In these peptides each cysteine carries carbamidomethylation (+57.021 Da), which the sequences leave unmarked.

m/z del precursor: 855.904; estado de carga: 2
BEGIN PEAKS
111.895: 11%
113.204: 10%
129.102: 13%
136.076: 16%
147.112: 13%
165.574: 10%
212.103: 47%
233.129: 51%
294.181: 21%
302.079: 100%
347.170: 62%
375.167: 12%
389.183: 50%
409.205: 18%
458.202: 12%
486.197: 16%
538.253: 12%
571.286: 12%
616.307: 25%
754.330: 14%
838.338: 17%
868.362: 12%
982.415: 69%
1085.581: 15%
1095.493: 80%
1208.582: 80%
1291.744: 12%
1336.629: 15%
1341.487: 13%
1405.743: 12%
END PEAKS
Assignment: GGPYQLINNSEEDFK
Estimated confidence: 99%
Mods: none
Elemental formula: C75H111N19O27
Calculated mass: 1709.7897 Da
Protein: DNA-binding response regulator (BSQ49_09405, A0A3Q8CKP8)
Location: 214-228
Species: Liquorilactobacillus hordei
Measured neutral mass: 1709.793 Da
Order not fixed by the main ion series: G1-P3, S10-E11
Ions assigned: 1095.493 is y9, 1208.582 is y10, 982.415 is y8, 347.170 is a4, 389.183 is internal PYQ, 212.103 is b3, 616.307 is b6, 294.181 is y2, 409.205 is y3, 486.197 is b5-NH3, 136.076 is immonium Y, 1336.629 is y11, 754.330 is y6, 129.102 is y1-H2O, 147.112 is y1, 868.362 is y7, 375.167 is b4, 538.253 is y4

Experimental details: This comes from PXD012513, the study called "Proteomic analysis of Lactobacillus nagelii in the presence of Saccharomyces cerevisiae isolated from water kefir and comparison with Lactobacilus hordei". Cultures TCA-precipitated, acetone washed, urea lysis with glass-bead disruption, DTT reduction, chloroacetamide alkylation, trypsin digestion, C18 desalting; nanoLC C18 120 min gradient on Q Exactive HF, data-dependent HCD, label-free. Sample conditions: organism: Liquorilactobacillus hordei; strain: TMW 1.1822; material: whole culture cells; treatment: none (single culture); time: 10 hour; medium: water kefir medium. Digestion protease: trypsin. Instrument: Q Exactive HF; fragmentation: HCD.